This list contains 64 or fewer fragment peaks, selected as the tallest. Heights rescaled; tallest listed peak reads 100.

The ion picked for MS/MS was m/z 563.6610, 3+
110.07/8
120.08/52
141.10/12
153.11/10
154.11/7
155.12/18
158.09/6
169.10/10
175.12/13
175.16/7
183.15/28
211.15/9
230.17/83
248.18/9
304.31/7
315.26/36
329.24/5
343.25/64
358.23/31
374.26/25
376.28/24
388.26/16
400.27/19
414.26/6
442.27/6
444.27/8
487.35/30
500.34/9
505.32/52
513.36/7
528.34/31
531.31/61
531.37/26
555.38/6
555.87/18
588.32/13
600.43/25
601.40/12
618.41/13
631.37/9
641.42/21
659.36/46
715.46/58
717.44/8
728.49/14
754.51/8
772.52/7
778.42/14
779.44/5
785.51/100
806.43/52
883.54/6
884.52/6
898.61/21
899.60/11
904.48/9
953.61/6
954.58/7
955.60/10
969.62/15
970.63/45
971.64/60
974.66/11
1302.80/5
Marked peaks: imm. F at 120.08 | whole tag at 230.17 | b1 at 329.24 | y4^2 at 358.23 | y1 at 376.28 | b2 at 444.27 | y2 at 505.32 | b3 at 531.31 | b4 at 588.32 | y3 at 618.41 | b5 at 659.36 | y4 at 715.46 | b6 at 806.43 | y6 at 883.54
Proposed peptide: [TMT6plex]-VN[Deamidated]SGAFPAPIEK[TMT6plex] (near certain)
Modifications: a TMT 6/10/11-plex tag on the N-terminus, deamidation on N2 and a TMT 6/10/11-plex tag on K12 | Monoisotopic mass: 1687.9551 Da | Mass error: +3.6 ppm | Bond coverage: 10 of 11 | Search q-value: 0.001 | Precursor neutral mass: 1687.961 Da

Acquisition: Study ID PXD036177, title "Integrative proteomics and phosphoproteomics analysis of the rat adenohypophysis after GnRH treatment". Organism(s): Rattus norvegicus. The sample: material: adenohypophysis; multiplexed conditions: negative control and GnRH (gonadorelin) treated. Cleaved with trypsin. Data were collected with HCD fragmentation on Q Exactive HF.